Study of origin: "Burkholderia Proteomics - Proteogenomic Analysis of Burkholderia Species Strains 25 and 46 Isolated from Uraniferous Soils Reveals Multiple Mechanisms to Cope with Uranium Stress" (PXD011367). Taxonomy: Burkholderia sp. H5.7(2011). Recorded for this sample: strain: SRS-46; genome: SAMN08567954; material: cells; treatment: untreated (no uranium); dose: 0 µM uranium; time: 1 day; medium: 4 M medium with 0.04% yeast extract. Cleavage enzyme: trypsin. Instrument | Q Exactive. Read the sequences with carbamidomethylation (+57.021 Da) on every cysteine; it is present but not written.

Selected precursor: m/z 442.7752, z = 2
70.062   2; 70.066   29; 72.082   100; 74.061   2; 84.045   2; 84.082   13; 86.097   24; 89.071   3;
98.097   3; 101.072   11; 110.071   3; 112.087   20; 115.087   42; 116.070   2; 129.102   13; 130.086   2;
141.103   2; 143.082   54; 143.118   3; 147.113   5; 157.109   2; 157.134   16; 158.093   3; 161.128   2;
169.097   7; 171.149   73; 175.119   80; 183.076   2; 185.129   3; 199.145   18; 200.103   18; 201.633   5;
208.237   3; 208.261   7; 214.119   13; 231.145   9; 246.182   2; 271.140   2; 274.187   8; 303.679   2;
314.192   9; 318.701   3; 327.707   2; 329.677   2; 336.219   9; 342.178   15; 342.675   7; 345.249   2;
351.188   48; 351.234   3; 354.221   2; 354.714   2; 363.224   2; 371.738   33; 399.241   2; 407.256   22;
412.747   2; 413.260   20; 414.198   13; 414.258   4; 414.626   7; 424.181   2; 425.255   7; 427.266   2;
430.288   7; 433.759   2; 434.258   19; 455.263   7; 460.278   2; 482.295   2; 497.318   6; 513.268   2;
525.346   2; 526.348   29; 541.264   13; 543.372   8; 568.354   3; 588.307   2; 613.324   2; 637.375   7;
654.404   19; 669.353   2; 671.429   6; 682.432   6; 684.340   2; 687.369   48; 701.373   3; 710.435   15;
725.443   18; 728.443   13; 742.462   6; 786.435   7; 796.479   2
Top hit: AAAQIVRR - 0.99
Modified residues: none; Elemental formula: C37H69N15O10; Error: +0.7 ppm; Bond coverage: 6 of 7; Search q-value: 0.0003; Neutral mass: 883.536 Da
Identified fragments: [(72.082, "Imm-V"), (84.045, "Imm-Q-NH3"), (86.097, "Imm-L/I"), (101.072, "Imm-Q"), (112.087, "Imm-R-NH3"), (115.087, "a2"), (143.082, "b2"), (157.109, "y1-H2O"), (158.093, "y1-NH3"), (175.119, "y1"), (200.103, "internal-AQ"), (214.119, "b3"), (271.140, "internal-AAQ"), (314.192, "y2-NH3"), (327.707, "y5-NH3++"), (336.219, "y5++"), (342.178, "b4"), (363.224, "y6-NH3++"), (371.738, "y6++"), (407.256, "y7++"), (413.260, "y3-NH3"), (427.266, "a5"), (430.288, "y3"), (434.258, "prec-NH3++"), (455.263, "b5"), (497.318, "internal-QIVR"), (526.348, "y4-NH3"), (543.372, "y4"), (654.404, "y5-NH3"), (671.429, "y5"), (682.432, "a7"), (710.435, "b7"), (725.443, "y6-NH3"), (742.462, "y6"), (796.479, "y7-NH3")]